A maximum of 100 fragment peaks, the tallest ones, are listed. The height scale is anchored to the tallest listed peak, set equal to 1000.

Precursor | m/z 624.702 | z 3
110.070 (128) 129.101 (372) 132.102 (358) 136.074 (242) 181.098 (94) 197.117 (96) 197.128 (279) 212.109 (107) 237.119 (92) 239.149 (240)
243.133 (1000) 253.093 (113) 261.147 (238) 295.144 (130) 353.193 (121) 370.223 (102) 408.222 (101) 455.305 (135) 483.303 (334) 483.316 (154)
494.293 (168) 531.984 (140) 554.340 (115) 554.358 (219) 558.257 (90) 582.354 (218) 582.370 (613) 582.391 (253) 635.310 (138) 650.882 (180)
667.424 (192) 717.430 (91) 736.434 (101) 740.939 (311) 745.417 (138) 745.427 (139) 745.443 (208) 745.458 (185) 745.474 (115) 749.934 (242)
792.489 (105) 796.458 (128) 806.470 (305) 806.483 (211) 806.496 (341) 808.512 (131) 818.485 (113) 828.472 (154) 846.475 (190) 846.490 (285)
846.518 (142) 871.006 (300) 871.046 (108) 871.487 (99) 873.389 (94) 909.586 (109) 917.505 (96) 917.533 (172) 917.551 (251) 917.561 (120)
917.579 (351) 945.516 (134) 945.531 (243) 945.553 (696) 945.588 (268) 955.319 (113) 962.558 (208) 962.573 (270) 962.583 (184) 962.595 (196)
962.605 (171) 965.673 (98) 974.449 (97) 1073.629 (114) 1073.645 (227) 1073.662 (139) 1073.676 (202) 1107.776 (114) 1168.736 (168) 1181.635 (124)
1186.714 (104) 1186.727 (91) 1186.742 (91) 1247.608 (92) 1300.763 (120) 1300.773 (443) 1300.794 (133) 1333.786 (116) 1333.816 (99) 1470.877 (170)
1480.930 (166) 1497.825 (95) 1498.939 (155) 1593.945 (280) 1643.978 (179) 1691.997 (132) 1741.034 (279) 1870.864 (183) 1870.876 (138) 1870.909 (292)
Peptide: VRNLVYTVKINPTLEL
Assignment confidence: 99%
Other contenders: nothing close
PTMs: none
Molecular formula: C86H146N22O24
Monoisotopic mass: 1871.0880 Da
Share of listed intensity explained: 40%
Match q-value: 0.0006
Protein match: Macrophage-expressed gene 1 protein (MPEG1, Q2M385)
Location: 152-167
Protein's organism: Homo sapiens
Observed mass: 1871.084 Da
Matched peaks:
y1 132.102
Y immonium 136.074
b2-NH3 239.149
y2-H2O 243.133
y2 261.147
b3-NH3 353.193
b3 370.223
a4 455.305
b4 483.303
b5 582.370
b11++ 650.882
b13-H2O++ 740.939
b6 745.443
b13++ 749.934
b14++ 806.483
a7 818.485
b7-H2O 828.472
b7 846.490
b15++ 871.006
a8 917.561
b8 945.553
b9 1073.645
b10-H2O 1168.736
b10 1186.727
b11 1300.773
b14-H2O 1593.945
b15 1741.034

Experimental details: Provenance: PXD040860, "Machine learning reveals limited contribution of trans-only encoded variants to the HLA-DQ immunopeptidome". Material from Homo sapiens was analysed. The sample: run type: fraction series; strain: IHW09060; material: HLA-homozygous B lymphoblastoid cells; medium: RPMI with 15% fetal bovine serum and sodium pyruvate; extract: HLA-DQ-bound peptides (SPVL3 antibody affinity eluate); fraction: RP-HPLC fraction 24. Peptides analyzed as is, no protease digest. Note that the instrument was TripleTOF 5600.